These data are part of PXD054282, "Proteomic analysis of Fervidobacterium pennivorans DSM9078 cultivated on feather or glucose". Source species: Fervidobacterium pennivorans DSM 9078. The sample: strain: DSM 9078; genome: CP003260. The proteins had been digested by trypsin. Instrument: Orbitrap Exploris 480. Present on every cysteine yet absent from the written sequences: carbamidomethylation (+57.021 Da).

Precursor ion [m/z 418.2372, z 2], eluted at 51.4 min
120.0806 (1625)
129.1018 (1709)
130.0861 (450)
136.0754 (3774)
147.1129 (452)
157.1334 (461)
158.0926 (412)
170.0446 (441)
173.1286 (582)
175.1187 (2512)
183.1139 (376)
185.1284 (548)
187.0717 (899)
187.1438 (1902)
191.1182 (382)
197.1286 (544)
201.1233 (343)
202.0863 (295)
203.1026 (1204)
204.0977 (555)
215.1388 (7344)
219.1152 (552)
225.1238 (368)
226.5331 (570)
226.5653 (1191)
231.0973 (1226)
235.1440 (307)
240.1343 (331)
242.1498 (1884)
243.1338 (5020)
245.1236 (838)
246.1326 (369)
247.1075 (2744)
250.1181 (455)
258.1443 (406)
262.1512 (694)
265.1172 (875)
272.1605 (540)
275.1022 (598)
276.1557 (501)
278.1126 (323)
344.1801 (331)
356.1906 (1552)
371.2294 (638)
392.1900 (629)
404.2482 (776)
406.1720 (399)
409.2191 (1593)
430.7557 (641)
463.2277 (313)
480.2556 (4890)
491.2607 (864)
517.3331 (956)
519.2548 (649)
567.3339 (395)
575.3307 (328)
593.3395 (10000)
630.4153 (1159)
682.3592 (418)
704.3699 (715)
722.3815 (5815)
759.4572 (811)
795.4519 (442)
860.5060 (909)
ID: IEIAFSR
ID confidence: confident, 99%
Mods: none; Mass error: -0.1 ppm; Share of listed intensity explained: 54%; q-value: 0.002; Protein's organism: Fervidobacterium pennivorans; Stretches of unproven order: none
Matched peaks: imm. F at 120.0806, int IA-CO at 157.1334, y1-NH3 at 158.0926, y1 at 175.1187, int IA at 185.1284, a2 at 215.1388, b2-H2O at 225.1238, b2 at 243.1338, y2-NH3 at 245.1236, y2 at 262.1512, y3-NH3 at 392.1900, y3 at 409.2191, y4-NH3 at 463.2277, y4 at 480.2556, y5-H2O at 575.3307, y5 at 593.3395, y6-H2O at 704.3699, y6 at 722.3815